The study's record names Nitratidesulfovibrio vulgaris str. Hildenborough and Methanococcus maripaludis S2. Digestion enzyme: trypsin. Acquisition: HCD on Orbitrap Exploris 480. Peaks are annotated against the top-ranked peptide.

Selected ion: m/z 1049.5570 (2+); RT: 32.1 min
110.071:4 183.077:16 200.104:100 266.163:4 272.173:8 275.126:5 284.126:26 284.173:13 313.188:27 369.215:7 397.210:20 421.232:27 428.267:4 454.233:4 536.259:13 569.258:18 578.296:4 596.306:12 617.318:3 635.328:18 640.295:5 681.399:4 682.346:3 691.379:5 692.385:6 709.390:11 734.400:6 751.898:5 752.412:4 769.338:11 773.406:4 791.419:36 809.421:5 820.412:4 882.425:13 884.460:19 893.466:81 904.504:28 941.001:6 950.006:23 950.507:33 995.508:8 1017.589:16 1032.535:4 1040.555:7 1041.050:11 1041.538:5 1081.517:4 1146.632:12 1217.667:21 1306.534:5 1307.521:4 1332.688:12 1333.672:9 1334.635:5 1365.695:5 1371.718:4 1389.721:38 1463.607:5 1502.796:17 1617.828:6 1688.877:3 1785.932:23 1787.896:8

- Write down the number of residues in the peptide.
  20 residues in total.

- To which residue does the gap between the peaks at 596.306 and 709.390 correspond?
  They sit 113.084 apart, and that matches leucine or isoleucine (L/I) (residue mass 113.084).

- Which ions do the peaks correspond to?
  284.173 y2+
421.232 y3+
536.259 y4+
635.328 y5+
734.400 y6+
791.419 y7+
904.504 y8+
1017.589 y9+
1146.632 y10+
1217.667 y11+
1332.688 y12+
1389.721 y13+
1502.796 y14+
751.898 y14++
1617.828 y15+
809.421 y15++
1688.877 y16+
1785.932 y17+
893.466 y17++
950.006 y18++
200.104 b2+
313.188 b3+
596.306 b6+
709.390 b7+
1081.517 b11+
266.163 y2-H2O+
617.318 y5-H2O+
773.406 y7-H2O+
1371.718 y13-H2O+
884.460 y17-H2O++
941.001 y18-H2O++
183.077 b2-NH3+
578.296 b6-H2O+
691.379 b7-H2O+
681.399 a7+
1040.555 parent-H2O++
1041.050 parent-NH3++
275.126 internal HH
284.126 internal PAD
397.210 internal LPAD
454.233 internal PADLG
569.258 internal PADLGD
110.071 immonium H
950.507 y18++ M+1

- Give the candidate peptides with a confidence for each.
  AQLPADLGDAEILGVVDHHK
Posterior probability: 99%
Lower-ranked matches: none